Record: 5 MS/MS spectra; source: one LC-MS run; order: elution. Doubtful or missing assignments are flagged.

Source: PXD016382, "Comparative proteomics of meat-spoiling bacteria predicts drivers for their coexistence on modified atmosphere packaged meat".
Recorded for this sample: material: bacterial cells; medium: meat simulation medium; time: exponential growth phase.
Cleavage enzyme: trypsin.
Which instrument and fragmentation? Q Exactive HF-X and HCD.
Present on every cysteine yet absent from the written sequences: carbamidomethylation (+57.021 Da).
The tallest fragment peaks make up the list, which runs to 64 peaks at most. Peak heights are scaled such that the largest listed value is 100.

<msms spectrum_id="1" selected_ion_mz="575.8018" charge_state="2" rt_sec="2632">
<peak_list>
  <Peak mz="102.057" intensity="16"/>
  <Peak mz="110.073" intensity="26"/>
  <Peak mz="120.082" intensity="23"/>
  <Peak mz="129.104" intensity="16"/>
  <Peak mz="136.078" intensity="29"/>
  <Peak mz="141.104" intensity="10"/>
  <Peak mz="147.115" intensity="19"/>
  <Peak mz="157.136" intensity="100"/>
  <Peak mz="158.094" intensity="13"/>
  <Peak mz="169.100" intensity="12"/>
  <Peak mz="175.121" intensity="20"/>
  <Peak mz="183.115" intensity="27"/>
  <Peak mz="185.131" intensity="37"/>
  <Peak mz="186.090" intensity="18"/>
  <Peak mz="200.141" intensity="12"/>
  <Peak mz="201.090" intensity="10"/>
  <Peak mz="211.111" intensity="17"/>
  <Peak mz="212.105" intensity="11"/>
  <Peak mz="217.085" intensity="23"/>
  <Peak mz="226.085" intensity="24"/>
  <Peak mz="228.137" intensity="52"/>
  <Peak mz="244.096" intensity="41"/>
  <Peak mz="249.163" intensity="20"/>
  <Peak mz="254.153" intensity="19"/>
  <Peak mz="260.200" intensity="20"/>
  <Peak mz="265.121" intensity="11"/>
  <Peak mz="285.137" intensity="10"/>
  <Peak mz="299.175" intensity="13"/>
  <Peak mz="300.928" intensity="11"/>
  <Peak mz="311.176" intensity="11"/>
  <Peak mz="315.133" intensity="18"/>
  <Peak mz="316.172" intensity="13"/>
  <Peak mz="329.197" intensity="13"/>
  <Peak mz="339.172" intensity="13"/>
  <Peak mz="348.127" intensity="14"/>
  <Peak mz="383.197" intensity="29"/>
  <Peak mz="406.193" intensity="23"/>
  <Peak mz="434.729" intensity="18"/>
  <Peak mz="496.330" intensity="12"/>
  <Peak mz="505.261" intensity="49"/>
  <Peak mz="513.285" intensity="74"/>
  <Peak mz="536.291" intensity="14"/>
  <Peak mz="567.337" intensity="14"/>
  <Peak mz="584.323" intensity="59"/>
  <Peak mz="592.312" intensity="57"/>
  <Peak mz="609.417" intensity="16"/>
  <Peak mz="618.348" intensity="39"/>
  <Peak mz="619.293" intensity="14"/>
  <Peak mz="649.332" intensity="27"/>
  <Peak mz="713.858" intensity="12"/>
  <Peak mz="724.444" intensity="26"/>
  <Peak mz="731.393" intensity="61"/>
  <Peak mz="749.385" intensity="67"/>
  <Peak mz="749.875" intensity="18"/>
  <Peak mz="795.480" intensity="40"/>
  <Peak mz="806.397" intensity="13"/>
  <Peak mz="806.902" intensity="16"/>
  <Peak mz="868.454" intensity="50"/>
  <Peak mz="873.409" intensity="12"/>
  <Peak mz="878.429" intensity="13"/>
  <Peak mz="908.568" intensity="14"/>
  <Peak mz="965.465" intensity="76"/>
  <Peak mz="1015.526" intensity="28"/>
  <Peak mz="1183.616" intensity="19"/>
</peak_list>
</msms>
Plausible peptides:
#1 AISEMIVACR via the M+1 peak, confident
Formula: C47H84N14O15S2; Matched intensity: 31%; Protein match: 2-dehydropantoate 2-reductase N-terminal domain-containing protein (RAK27_03895, A0AAW9JQE2); Order not fixed by the main ion series: A1-I2, A8-C9
Ion assignments: {"175.121": "y_1 +R", "406.193": "y_3 +AC", "505.261": "y_4 +V", "618.348": "y_5 +I", "749.385": "y_6 +M", "878.429": "y_7 +E", "965.465": "y_8 +S", "185.131": "b_2 +AI", "158.094": "y_1-NH3", "254.153": "b_3-H2O", "383.197": "b_4-H2O", "157.136": "a_2", "348.127": "int(SEM)", "102.057": "immonium E"}

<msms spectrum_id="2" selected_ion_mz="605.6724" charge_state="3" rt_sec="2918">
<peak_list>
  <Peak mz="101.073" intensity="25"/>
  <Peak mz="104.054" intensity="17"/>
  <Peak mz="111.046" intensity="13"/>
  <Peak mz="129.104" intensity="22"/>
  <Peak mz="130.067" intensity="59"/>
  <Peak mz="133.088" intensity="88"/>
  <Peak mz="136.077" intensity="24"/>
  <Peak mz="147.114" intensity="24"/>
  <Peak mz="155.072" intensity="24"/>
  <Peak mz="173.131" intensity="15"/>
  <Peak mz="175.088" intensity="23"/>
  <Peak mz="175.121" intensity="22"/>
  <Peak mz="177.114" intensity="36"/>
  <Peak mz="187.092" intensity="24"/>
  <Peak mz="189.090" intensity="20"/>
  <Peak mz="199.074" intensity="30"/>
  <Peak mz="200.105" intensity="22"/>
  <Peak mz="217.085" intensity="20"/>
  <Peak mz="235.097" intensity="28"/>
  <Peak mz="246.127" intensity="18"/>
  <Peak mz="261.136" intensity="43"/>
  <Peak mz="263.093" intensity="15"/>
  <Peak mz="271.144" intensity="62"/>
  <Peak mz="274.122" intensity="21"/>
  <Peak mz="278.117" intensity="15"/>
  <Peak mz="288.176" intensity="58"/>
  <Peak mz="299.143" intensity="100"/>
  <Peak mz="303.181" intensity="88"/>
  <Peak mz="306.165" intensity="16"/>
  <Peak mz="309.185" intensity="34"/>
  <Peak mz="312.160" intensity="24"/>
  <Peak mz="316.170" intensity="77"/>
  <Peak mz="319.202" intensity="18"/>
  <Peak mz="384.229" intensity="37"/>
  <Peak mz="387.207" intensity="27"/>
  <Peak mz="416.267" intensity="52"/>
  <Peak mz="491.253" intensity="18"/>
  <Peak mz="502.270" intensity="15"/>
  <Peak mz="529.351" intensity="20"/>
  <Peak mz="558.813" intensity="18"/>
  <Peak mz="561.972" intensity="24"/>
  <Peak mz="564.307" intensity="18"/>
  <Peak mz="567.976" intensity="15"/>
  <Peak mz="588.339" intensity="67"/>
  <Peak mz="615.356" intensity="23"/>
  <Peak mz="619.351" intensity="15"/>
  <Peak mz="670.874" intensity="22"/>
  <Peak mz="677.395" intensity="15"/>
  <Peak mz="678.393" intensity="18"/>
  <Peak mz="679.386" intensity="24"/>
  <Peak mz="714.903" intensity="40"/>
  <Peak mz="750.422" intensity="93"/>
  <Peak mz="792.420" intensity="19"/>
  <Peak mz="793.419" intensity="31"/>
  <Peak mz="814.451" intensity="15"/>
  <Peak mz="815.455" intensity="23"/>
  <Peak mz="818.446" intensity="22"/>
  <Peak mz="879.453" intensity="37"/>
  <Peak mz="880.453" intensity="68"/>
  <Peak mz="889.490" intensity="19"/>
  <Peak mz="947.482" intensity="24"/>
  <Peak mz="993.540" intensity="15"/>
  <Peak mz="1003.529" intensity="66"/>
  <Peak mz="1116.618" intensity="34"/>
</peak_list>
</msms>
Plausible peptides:
#1 LW(ox)AAQLINAAQKGDTAK, likely
Ion assignments: {"147.114": "y_1 +K", "319.202": "y_3 +TA", "491.253": "y_5 +GD", "246.127": "y_5^2", "619.351": "y_6 +K", "818.446": "y_8 +AQ", "889.490": "y_9 +A", "1003.529": "y_10 +N", "502.270": "y_10^2", "1116.618": "y_11 +I", "558.813": "y_11^2", "615.356": "y_12^2 +L", "679.386": "y_13^2 +Q", "714.903": "y_14^2 +A", "750.422": "y_15^2 +A", "567.976": "y_16^3 +W(ox)", "316.170": "b_2 +LW(ox)", "387.207": "b_3 +A", "129.104": "y_1-H2O", "670.874": "y_13-NH3^2", "288.176": "a_2", "271.144": "int(AAQ)", "384.229": "int(AAQL)", "101.073": "immonium Q"}

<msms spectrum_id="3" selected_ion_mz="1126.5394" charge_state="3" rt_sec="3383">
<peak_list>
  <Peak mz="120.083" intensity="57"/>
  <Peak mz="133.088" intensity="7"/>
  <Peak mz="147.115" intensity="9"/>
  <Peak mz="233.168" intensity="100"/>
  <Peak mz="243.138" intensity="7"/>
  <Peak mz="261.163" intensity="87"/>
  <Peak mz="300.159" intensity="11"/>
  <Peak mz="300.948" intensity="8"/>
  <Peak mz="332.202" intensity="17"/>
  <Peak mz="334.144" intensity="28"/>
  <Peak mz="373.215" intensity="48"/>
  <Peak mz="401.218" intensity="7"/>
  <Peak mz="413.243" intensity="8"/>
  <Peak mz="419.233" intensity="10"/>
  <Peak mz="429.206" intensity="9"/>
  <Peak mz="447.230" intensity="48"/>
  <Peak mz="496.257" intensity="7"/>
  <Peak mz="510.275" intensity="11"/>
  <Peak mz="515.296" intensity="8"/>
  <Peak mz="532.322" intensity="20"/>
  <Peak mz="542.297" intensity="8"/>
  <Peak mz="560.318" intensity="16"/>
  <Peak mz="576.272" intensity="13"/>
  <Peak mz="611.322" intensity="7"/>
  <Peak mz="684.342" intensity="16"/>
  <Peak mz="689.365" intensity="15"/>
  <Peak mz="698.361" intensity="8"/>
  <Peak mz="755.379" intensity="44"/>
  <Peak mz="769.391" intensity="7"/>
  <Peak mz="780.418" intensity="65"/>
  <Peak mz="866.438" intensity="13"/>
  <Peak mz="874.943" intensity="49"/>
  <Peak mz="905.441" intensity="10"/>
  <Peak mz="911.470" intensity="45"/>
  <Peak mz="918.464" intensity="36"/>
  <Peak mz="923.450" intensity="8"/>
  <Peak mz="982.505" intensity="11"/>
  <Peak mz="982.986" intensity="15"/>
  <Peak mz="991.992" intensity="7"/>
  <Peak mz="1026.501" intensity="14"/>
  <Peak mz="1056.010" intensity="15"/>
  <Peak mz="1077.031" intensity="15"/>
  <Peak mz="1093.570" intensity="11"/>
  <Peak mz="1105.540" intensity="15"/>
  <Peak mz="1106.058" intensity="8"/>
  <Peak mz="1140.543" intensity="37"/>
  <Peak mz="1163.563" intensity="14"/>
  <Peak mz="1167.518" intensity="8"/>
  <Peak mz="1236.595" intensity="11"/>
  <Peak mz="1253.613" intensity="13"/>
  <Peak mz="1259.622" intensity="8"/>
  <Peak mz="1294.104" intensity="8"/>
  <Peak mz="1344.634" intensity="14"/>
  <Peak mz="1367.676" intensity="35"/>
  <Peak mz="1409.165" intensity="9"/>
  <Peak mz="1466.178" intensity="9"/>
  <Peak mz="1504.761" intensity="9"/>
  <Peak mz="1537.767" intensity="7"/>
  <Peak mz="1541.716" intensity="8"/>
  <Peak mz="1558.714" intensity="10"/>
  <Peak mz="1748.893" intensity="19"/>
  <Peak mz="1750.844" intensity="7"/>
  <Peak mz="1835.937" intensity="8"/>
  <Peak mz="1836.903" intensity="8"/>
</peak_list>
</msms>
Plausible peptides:
#1 LFADLETDFDVM(ox)GASPNGININDGVGSTHPEK via the M+1 peak, confident
Formula: C145H222N38O53S; Matched intensity: 77%; Protein match: Phosphoglucosamine mutase (glmM, A0AAW9JVI3); Order not fixed by the main ion series: L1-F2, F9-D10, M12-A14, P16-N17, G18-I19, N20-I21, G24-V25, P30-E31
Ion assignments: {"147.115": "y_1 +K", "373.215": "y_3 +PE", "510.275": "y_4 +H", "611.322": "y_5 +T", "698.361": "y_6 +S", "755.379": "y_7 +G", "911.470": "y_9 +GV", "1026.501": "y_10 +D", "1140.543": "y_11 +N", "1367.676": "y_13 +NI", "684.342": "y_13^2", "1537.767": "y_15 +GI", "769.391": "y_15^2", "1748.893": "y_17 +PN", "874.943": "y_17^2", "918.464": "y_18^2 +S", "1056.010": "y_21^2 +M(ox)GA", "1105.540": "y_22^2 +V", "1236.595": "y_24^2 +FD", "1294.104": "y_25^2 +D", "1344.634": "y_26^2 +T", "1409.165": "y_27^2 +E", "1558.714": "y_30^2 +ADL", "261.163": "b_2 +LF", "332.202": "b_3 +A", "447.230": "b_4 +D", "560.318": "b_5 +L", "689.365": "b_6 +E", "905.441": "b_8 +TD", "1541.716": "b_14", "866.438": "y_17-NH3^2", "233.168": "a_2", "419.233": "a_4", "532.322": "a_5", "243.138": "int(LE)", "300.159": "int(ADL)", "334.144": "int(FAD)", "429.206": "int(ADLE)", "496.257": "int(PNGIN)", "120.083": "immonium F"}

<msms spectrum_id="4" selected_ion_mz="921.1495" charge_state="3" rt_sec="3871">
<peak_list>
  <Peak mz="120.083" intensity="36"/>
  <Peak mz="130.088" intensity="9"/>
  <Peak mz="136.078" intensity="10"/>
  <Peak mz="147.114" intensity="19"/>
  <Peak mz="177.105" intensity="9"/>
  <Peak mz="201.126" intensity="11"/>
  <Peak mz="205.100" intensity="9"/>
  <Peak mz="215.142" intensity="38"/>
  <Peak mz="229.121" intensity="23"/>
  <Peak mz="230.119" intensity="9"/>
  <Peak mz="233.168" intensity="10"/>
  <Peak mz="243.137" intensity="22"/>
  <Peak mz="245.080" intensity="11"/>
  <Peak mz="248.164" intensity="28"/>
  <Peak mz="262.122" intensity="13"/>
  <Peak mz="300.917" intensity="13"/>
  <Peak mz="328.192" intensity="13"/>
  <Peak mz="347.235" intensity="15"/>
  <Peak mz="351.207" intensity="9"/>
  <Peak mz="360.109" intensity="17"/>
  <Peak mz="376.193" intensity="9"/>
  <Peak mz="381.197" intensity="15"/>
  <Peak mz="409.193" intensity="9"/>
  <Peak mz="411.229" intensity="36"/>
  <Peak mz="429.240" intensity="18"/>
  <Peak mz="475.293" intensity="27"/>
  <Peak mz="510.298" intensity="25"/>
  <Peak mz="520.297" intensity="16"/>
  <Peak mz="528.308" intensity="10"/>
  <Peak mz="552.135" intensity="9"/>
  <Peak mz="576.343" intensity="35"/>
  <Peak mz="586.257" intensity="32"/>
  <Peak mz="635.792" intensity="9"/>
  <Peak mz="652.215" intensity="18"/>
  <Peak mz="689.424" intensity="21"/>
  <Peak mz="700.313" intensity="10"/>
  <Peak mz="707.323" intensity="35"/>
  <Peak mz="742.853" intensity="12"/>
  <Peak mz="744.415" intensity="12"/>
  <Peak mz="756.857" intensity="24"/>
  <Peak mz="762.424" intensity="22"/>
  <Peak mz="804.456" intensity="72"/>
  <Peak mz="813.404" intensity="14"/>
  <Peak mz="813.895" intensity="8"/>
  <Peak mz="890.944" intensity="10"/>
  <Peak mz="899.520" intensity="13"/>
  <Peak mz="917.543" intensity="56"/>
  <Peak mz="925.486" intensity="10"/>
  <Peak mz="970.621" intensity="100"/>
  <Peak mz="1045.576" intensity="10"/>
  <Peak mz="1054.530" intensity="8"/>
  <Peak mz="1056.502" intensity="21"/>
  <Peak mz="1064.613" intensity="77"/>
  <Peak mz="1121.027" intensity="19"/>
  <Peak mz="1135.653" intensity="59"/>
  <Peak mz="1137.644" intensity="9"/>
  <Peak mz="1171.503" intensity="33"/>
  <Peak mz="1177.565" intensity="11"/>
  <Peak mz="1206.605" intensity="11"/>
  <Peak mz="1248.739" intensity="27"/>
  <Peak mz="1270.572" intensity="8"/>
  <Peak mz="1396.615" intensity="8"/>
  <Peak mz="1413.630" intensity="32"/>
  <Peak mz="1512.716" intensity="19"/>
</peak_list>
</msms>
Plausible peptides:
#1 EIPSHVVYEDEDVLAFLDITQVTK via the M+1 peak, confident
Formula: C125H194N28O42; Matched intensity: 61%; Protein match: HIT family protein (RAK27_15615, A0AAW9KD90); Order not fixed by the main ion series: E1-I2, P3-V7, D10-D12
Ion assignments: {"147.114": "y_1 +K", "248.164": "y_2 +T", "347.235": "y_3 +V", "475.293": "y_4 +Q", "576.343": "y_5 +T", "689.424": "y_6 +I", "804.456": "y_7 +D", "917.543": "y_8 +L", "1064.613": "y_9 +F", "1135.653": "y_10 +A", "1248.739": "y_11 +L", "243.137": "b_2 +EI", "762.424": "b_7", "925.486": "b_8 +Y", "1054.530": "b_9 +E", "1413.630": "b_12 +DED", "707.323": "b_12^2", "1512.716": "b_13 +V", "756.857": "b_13^2", "813.404": "b_14^2 +L", "130.088": "y_1-NH3", "744.415": "b_7-H2O", "215.142": "a_2", "201.126": "int(VT)", "229.121": "int(LD)", "230.119": "int(TQ)", "245.080": "int(ED)", "328.192": "int(DVL)", "360.109": "int(DED)", "376.193": "int(FLD)", "520.297": "int(PSHVV)", "120.083": "immonium F", "136.078": "immonium Y"}

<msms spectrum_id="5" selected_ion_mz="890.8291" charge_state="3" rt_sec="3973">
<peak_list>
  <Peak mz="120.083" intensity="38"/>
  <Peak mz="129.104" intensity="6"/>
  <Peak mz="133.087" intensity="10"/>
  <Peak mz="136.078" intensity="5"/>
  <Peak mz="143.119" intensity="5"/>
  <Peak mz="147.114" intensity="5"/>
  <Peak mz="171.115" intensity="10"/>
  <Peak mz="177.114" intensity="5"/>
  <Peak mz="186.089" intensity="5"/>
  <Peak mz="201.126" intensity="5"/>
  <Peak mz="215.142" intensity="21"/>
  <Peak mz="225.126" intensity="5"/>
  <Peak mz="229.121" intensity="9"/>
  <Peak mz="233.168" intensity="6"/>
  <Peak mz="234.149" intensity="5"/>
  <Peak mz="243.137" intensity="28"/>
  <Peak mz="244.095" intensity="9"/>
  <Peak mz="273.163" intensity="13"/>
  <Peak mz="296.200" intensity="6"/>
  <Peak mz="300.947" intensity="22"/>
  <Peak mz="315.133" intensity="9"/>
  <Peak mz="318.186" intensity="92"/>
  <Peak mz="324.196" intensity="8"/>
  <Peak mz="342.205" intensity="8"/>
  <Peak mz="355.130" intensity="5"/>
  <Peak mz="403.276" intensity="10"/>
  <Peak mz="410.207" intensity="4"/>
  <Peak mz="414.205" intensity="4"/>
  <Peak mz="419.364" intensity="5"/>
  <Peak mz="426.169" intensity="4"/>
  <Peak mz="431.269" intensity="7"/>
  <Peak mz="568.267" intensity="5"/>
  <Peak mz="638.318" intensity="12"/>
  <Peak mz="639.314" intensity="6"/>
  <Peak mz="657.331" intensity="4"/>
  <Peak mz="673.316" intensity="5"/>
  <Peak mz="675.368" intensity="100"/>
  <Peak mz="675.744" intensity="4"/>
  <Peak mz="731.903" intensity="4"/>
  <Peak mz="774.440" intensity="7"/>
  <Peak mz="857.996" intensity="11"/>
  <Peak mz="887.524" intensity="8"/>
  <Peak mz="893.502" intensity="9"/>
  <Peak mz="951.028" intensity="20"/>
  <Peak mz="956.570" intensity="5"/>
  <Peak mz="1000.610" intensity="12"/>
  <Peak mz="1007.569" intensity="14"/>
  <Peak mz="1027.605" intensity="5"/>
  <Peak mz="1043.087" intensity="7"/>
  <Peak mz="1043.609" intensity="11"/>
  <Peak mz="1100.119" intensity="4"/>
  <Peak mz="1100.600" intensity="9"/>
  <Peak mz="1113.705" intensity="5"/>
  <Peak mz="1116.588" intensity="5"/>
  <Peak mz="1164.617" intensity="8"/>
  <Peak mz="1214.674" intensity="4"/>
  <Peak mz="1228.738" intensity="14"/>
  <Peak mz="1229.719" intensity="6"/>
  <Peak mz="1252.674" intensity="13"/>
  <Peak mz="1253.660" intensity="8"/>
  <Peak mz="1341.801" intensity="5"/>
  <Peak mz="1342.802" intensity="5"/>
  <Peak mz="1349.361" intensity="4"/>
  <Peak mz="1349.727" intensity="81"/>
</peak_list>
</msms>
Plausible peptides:
#1 ELVENAIDAGSTQIDILIEEAGLKK via the M+1 peak, confident
Formula: C116H197N29O42; Matched intensity: 33%; Protein match: DNA mismatch repair protein MutL (mutL, A0AAW9K099); Order not fixed by the main ion series: E1-L2, G10-Q13, E19-K24
Ion assignments: {"147.114": "y_1 +K", "774.440": "y_7", "887.524": "y_8 +I", "1000.610": "y_9 +L", "1113.705": "y_10 +I", "1228.738": "y_11 +D", "1341.801": "y_12 +I", "857.996": "y_16^2", "893.502": "y_17^2 +A", "951.028": "y_18^2 +D", "1007.569": "y_19^2 +I", "1043.087": "y_20^2 +A", "1100.119": "y_21^2 +N", "1164.617": "y_22^2 +E", "243.137": "b_2 +EL", "342.205": "b_3 +V", "129.104": "y_1-H2O", "225.126": "b_2-H2O", "324.196": "b_3-H2O", "568.267": "b_5-NH3", "638.318": "b_6-H2O", "639.314": "b_6-NH3", "1253.660": "b_24-NH3^2", "215.142": "a_2", "244.095": "int(DAG)", "315.133": "int(ENA)", "414.205": "int(VENA)", "1342.802": "y_12 isotope"}